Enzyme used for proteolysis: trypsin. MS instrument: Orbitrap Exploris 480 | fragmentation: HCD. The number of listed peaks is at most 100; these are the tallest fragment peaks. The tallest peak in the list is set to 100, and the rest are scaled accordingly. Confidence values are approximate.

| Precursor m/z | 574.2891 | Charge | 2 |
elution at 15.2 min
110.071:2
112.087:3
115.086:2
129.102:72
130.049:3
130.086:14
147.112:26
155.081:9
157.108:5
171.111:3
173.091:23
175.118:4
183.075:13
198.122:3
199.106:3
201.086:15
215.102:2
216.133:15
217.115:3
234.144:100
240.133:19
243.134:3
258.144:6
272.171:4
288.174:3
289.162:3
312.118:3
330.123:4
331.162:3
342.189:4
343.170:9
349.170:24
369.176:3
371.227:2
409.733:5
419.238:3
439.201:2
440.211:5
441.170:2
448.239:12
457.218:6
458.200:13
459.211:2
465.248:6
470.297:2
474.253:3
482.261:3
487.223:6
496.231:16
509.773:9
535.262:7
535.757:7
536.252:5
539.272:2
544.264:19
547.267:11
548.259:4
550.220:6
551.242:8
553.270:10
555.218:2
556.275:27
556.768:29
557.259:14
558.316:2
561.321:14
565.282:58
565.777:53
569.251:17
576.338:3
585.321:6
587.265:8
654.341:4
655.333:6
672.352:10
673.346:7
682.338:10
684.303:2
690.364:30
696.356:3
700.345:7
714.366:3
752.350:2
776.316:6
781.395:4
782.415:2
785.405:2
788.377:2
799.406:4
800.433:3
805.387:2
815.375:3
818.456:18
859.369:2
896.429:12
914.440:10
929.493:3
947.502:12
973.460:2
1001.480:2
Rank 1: EAEKELVDSK 90%
Molecular formula: C48H82N12O20
Monoisotopic mass: 1146.5768 Da
Intensity explained: 67%
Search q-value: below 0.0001
Measured neutral mass: 1146.564 Da
Order taken from the database: none
Peak identities: 129.102 (y1-H2O); 130.086 (y1-NH3); 147.112 (y1); 173.091 (a2); 183.075 (b2-H2O); 201.086 (b2); 215.102 (internal VD); 216.133 (y2-H2O); 217.115 (y2-NH3); 234.144 (y2); 240.133 (internal EK-H2O); 243.134 (internal EL); 258.144 (internal EK); 312.118 (b3-H2O); 330.123 (b3); 331.162 (y3-H2O); 349.170 (y3); 371.227 (internal KEL); 409.733 (y7(2+)); 440.211 (b4-H2O); 448.239 (y4); 465.248 (y8-H2O(2+)); 470.297 (internal KELV); 474.253 (y8(2+)); 509.773 (y9(2+)); 561.321 (y5); 565.282 (p-H2O(2+)); 565.777 (p-NH3(2+)); 569.251 (b5-H2O); 587.265 (b5); 672.352 (y6-H2O); 673.346 (y6-NH3); 682.338 (b6-H2O); 690.364 (y6); 700.345 (b6); 781.395 (b7-H2O); 799.406 (b7); 818.456 (y7); 896.429 (b8-H2O); 914.440 (b8); 929.493 (y8-H2O); 947.502 (y8); 1001.480 (b9)